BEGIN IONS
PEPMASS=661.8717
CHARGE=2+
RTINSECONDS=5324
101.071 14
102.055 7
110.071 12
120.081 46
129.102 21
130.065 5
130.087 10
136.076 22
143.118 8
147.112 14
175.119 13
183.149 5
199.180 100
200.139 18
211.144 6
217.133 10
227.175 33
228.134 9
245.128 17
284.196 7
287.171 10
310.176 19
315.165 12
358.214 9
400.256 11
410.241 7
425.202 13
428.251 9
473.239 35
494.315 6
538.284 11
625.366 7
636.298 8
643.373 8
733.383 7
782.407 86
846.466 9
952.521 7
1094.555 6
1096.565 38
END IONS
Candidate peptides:
  LLGSGIPFLDYK | 0.99
Modifications: none; Formula: C64H99N13O17; Error: +0.5 ppm; Explained intensity: 80%; Cleavages seen: 9 of 11; Species: Homo sapiens; Order taken from the database: P7-F8
Interpreted peaks: 120.081 = imm(F), 129.102 = y_1-H2O, 130.087 = y_1-NH3, 136.076 = imm(Y), 147.112 = y_1, 183.149 = int. IP-CO, 199.180 = a_2, 211.144 = int. IP, 217.133 = int. PF-CO, 227.175 = b_2, 245.128 = int. PF, 284.196 = b_3, 310.176 = y_2, 315.165 = int. LGSG, 358.214 = int. IPF, 400.256 = a_5, 410.241 = b_5-H2O, 425.202 = y_3, 428.251 = b_5, 473.239 = int. PFLD, 538.284 = y_4, 636.298 = int. PFLDY, 782.407 = y_6, 952.521 = y_8, 1096.565 = y_10

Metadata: The sample originates from Homo sapiens. Sample details: material: liver tissue; method: LC-MS/MS, Q Exactive HF. Fragmentation technique: HCD.